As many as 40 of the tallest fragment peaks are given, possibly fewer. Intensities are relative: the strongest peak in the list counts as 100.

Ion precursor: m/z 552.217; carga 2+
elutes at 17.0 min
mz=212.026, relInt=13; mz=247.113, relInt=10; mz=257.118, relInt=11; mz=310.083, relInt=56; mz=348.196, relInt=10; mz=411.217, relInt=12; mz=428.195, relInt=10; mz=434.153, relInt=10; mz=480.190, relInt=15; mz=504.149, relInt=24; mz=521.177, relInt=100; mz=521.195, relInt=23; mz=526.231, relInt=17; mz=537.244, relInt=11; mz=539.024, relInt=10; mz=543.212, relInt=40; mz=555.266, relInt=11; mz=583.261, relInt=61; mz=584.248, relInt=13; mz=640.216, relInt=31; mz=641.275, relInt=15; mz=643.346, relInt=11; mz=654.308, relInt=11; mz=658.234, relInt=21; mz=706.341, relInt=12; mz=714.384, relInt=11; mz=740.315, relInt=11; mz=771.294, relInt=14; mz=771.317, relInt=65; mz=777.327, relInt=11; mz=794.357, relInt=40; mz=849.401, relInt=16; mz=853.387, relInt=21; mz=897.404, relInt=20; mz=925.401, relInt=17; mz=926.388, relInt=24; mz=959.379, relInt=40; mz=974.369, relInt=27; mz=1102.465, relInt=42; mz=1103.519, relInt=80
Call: GSGMIHPNMC(cam), probability 0.99
Modified residues: carbamidomethylation on C10 | Monoisotopic mass: 1102.4358 Da | Cleavages seen: 6 of 9 | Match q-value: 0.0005 | Observed mass: 1102.419 Da | Order not fixed by the main ion series: G1-S2, G3-M4, P7-N8
Marked peaks:
mz=212.026, relInt=13, id=?; mz=247.113, relInt=10, id=?; mz=257.118, relInt=11, id=?; mz=310.083, relInt=56, id=y2; mz=348.196, relInt=10, id=internal IHP; mz=411.217, relInt=12, id=?; mz=428.195, relInt=10, id=b5-H2O; mz=434.153, relInt=10, id=?; mz=480.190, relInt=15, id=y8++; mz=504.149, relInt=24, id=y4-NH3; mz=521.177, relInt=100, id=y4; mz=521.195, relInt=23, id=?; mz=526.231, relInt=17, id=?; mz=537.244, relInt=11, id=?; mz=539.024, relInt=10, id=?; mz=543.212, relInt=40, id=precursor-H2O++; mz=555.266, relInt=11, id=a6; mz=583.261, relInt=61, id=b6; mz=584.248, relInt=13, id=?; mz=640.216, relInt=31, id=?; mz=641.275, relInt=15, id=?; mz=643.346, relInt=11, id=?; mz=654.308, relInt=11, id=?; mz=658.234, relInt=21, id=y5; mz=706.341, relInt=12, id=?; mz=714.384, relInt=11, id=?; mz=740.315, relInt=11, id=?; mz=771.294, relInt=14, id=?; mz=771.317, relInt=65, id=y6; mz=777.327, relInt=11, id=b8-NH3; mz=794.357, relInt=40, id=b8; mz=849.401, relInt=16, id=?; mz=853.387, relInt=21, id=?; mz=897.404, relInt=20, id=?; mz=925.401, relInt=17, id=b9; mz=926.388, relInt=24, id=?; mz=959.379, relInt=40, id=y8; mz=974.369, relInt=27, id=?; mz=1102.465, relInt=42, id=?; mz=1103.519, relInt=80, id=?

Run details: The digesting enzyme was trypsin.